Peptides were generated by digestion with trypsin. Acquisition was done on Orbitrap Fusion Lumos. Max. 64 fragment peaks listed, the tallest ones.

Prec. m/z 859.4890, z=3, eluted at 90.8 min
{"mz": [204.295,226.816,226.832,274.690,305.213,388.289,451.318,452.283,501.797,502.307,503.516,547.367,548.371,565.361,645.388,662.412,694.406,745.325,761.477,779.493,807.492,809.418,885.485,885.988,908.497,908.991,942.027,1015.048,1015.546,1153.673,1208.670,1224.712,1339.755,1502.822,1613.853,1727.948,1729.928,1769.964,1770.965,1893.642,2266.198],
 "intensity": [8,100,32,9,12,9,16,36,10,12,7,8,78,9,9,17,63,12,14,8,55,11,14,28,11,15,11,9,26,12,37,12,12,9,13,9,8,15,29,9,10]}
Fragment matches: none
Ranked matches: no confident match